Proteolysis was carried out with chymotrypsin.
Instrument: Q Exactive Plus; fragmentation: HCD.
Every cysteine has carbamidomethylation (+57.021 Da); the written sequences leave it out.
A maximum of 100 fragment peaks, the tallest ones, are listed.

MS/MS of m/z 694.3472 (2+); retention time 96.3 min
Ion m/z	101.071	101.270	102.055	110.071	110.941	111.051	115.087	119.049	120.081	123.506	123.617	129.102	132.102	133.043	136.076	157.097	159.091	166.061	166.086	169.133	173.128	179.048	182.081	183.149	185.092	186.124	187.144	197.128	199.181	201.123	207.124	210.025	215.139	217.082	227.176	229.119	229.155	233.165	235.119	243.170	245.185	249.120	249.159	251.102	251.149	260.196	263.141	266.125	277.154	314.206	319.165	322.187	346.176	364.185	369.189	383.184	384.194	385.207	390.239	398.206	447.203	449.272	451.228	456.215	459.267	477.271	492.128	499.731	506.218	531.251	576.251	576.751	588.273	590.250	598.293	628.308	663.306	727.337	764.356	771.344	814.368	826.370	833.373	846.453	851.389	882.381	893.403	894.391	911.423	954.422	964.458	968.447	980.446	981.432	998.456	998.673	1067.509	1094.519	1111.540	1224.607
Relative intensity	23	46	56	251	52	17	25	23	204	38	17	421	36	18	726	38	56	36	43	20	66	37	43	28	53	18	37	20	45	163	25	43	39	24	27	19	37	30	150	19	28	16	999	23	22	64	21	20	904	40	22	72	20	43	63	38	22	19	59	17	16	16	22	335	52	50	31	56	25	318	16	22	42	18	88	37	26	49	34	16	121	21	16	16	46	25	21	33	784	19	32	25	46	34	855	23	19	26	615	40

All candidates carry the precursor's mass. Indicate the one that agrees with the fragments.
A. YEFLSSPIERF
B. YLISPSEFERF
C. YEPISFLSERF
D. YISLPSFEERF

YLISPSEFERF, choice B. The counts of b and y ions that match are 5 for A, 15 for B, 4 for C and 12 for D.

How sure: 0.99
Fragment ions:
166.086	y1
322.187	y2
451.228	y3
598.293	y4
727.337	y5
814.368	y6
911.423	y7
456.215	y7^2
998.456	y8
499.731	y8^2
1111.540	y9
1224.607	y10
277.154	b2
390.239	b3
477.271	b4
893.403	y7-H2O
894.391	y7-NH3
447.203	y7-H2O^2
980.446	y8-H2O
981.432	y8-NH3
1094.519	y9-NH3
459.267	b4-H2O
249.159	a2
449.272	a4
157.097	int(SP-CO)
173.128	int(IS-CO)
185.092	int(SP)
199.181	int(LI-CO)
201.123	int(IS)
217.082	int(SE)
227.176	int(LI)
314.206	int(LIS)
385.207	int(ISPS)
102.055	immonium E
120.081	immonium F
136.076	immonium Y